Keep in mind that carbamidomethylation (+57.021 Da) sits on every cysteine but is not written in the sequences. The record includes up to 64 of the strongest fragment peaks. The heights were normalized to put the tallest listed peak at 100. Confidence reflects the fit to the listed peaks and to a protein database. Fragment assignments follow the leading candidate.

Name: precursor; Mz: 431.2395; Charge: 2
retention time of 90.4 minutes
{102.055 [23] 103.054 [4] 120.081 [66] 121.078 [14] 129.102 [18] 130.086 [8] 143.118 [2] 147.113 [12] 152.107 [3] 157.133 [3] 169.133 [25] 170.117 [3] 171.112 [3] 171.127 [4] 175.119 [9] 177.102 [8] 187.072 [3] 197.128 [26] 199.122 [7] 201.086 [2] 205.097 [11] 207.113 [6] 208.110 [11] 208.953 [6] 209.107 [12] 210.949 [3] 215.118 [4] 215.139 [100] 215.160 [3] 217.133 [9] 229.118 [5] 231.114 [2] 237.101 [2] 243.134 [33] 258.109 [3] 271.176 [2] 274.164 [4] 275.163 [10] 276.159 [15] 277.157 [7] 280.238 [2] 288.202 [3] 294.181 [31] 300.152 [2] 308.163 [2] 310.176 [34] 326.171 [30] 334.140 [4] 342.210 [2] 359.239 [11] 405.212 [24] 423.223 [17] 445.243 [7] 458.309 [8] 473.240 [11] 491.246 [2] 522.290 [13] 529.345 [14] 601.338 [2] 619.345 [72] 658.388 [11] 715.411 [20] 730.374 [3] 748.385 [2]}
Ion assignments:
- y1 +K, 147.113
- y2 +F, 294.181
- y3 +E, 423.223
- y4 +V, 522.290
- y5 +P, 619.345
- y5++, 310.176
- y6 +E, 748.385
- b2 +LE, 243.134
- y1-H2O, 129.102
- y1-NH3, 130.086
- y2-NH3, 277.157
- y3-H2O, 405.212
- y5-H2O, 601.338
- y6-H2O, 730.374
- a2, 215.139
- internal PV-CO, 169.133
- internal PV, 197.128
- internal VE, 229.118
- internal EPV-H2O, 308.163
- internal EPV, 326.171
- internal PVEF, 473.240
- imm. E, 102.055
- imm. F, 120.081
Assignment: LEPVEFK (prob. 0.99)
Modified residues: none
Molecular formula: C41H64N8O12
Calculated mass: 860.4644 Da
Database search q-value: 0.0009
Protein: glutamate synthase (ferredoxin) (LOC112286024, A0A7I4EPB0)
Location: 540-546
Protein's organism: Physcomitrium patens
Neutral mass: 860.464 Da
Stretches of unproven order: none

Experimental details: Sample source (organism): Physcomitrium patens. Experimental condition: material: protonema; treatment: high light; time: 1 h; mixed genotypes: wild type background (plastid roGFP2 sensor line) and gr1 knockout. The peptides result from digestion with trypsin. Which instrument and fragmentation? Q Exactive and HCD.